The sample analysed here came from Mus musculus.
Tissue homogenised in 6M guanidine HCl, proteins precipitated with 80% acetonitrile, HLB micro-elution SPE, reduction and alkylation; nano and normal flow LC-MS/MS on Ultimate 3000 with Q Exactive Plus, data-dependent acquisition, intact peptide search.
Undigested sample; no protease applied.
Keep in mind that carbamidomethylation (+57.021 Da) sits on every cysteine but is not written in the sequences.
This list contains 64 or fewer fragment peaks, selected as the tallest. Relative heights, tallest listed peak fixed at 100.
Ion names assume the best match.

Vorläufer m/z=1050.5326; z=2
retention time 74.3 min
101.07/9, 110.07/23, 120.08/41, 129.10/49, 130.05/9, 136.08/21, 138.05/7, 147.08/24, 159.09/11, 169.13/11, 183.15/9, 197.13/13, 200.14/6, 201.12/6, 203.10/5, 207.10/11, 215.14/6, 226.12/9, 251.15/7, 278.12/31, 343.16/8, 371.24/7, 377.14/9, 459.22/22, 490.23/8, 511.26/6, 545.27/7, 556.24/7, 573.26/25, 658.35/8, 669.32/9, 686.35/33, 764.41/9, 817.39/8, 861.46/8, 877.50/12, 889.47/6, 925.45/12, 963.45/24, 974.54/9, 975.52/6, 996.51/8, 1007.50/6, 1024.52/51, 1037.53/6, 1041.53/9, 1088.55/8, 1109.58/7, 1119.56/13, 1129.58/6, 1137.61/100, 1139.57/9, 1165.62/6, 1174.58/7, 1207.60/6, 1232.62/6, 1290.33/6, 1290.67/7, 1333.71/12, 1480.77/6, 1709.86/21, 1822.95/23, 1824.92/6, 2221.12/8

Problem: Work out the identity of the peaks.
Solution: {"y1 +Q": 147.08, "y2 +M": 278.12, "y8": 963.45, "b4": 511.26, "b8": 925.45, "b9 +V": 1024.52, "b10 +L": 1137.61, "b12 +PV": 1333.71, "b13 +F": 1480.77, "b15 +DN": 1709.86, "b16 +L": 1822.95, "y1-NH3": 130.05, "b9-NH3": 1007.50, "b12-H2O(2+)": 658.35, "p-H2O(2+)": 1041.53, "internal PV-CO": 169.13, "internal PV": 197.13, "internal IS": 201.12, "internal HI": 251.15, "internal DNL": 343.16, "internal FDN": 377.14, "internal PVFD": 459.22, "internal FDNL": 490.23, "internal PVFDN": 573.26, "internal PVFDNL": 686.35, "Q immonium": 101.07, "H immonium": 110.07, "F immonium": 120.08, "Y immonium": 136.08}

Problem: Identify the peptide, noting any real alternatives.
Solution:
1) YPHISVNNVLPVFDNLMQ (prob. 0.99)